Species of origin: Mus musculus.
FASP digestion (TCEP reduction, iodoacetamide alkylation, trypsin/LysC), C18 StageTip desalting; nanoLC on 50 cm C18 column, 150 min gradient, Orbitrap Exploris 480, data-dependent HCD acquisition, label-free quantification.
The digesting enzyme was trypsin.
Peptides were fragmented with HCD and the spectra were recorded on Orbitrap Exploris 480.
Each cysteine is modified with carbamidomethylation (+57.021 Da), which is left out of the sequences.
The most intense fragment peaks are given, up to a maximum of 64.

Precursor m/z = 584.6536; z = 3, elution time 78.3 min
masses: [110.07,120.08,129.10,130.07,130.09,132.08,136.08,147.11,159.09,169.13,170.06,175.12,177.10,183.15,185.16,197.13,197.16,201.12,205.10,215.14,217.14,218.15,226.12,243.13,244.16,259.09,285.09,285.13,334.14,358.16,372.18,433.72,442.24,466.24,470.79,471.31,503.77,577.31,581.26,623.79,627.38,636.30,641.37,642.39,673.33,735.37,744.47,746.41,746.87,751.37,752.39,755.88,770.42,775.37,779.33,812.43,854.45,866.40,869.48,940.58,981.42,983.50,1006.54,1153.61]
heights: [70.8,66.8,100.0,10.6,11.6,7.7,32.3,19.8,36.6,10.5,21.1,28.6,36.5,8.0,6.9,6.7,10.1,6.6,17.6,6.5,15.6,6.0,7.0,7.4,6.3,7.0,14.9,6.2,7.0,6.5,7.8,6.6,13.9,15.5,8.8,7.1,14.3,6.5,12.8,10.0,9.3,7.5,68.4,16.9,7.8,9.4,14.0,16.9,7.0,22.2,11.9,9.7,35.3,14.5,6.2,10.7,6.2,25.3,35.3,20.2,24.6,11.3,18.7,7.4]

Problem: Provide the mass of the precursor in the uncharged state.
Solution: Mass (neutral) 1750.939 Da, computed as (m/z − 1.00728) × 3.

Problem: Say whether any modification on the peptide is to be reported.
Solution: No reportable modification.

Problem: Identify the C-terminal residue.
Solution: That is arginine (R).

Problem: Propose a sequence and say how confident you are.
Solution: KIEEVFHVEPQLQR
Probability correct: 99%
Alternative assignments: none in contention

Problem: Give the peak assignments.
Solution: 175.12 y1, 641.37 y5, 770.42 y6, 869.48 y7, 1006.54 y8, 503.77 y8^2, 1153.61 y9, 577.31 y9^2, 755.88 y12^2, 812.43 y13^2, 746.41 b6, 442.24 b7^2, 433.72 b7-NH3^2, 358.16 int. EEV, 372.18 int. IEE, 110.07 immonium H, 120.08 immonium F

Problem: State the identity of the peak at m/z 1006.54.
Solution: The ion y8 accounts for m/z 1006.54: the last 8 residues (HVEPQLQR), charge 1+.

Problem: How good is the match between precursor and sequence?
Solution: Since the calculated m/z is 584.6528, the error works out to +1.3 ppm.

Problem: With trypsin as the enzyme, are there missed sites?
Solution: 1 missed, following K1.

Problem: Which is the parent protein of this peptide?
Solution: E3 ubiquitin-protein ligase UHRF1 (Uhrf1, Q8VDF2), residues 31 to 44.